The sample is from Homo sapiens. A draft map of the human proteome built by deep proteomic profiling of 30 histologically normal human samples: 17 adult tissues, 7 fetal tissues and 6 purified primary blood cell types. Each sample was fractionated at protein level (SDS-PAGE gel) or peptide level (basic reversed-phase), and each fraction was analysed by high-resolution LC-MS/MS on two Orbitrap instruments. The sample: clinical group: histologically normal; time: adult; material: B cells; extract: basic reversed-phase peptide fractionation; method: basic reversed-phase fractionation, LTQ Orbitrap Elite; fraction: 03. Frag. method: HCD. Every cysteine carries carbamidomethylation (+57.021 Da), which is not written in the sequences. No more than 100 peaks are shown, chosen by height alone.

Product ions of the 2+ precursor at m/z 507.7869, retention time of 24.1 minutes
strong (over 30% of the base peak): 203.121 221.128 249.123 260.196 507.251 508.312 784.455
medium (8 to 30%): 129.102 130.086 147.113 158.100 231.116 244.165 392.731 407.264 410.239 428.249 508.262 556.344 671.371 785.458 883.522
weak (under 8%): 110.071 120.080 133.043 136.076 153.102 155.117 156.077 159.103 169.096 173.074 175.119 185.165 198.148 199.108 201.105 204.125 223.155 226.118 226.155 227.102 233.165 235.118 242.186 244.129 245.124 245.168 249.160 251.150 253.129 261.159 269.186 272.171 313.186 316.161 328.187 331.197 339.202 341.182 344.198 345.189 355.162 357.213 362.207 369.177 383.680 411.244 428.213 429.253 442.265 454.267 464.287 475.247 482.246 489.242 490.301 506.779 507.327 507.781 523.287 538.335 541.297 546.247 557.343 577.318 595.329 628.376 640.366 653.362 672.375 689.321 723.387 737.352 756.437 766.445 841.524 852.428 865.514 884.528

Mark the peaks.
147.113 y1, 244.165 y2, 331.197 y3, 428.249 y4, 556.344 y5, 671.371 y6, 784.455 y7, 392.731 y7^2+, 883.522 y8, 442.265 y8^2+, 231.116 b2, 344.198 b3, 129.102 y1-18, 130.086 y1-17, 226.155 y2-18, 313.186 y3-18, 410.239 y4-18, 538.335 y5-18, 653.362 y6-18, 766.445 y7-18, 865.514 y8-18, 203.121 a2, 244.129 DK internal, 328.187 VLD internal, 341.182 DKP internal, 357.213 LDK internal, 428.213 DKPS internal, 454.267 LDKP internal, 204.125 a2 M+1, 245.168 y2 M+1, 411.244 y4-18 M+1, 429.253 y4 M+1, 557.343 y5 M+1, 672.375 y6 M+1, 785.458 y7 M+1, 884.528 y8 M+1

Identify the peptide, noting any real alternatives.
{"MVLDKPSPK": "99%"}

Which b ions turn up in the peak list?
b2 and b3.

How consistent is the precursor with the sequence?
The theoretical value, m/z 507.7863, yields a relative error of +1.3 ppm.

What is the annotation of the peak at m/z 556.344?
At m/z 556.344 the ion is y5, which denotes the last 5 residues (KPSPK), charge 1+.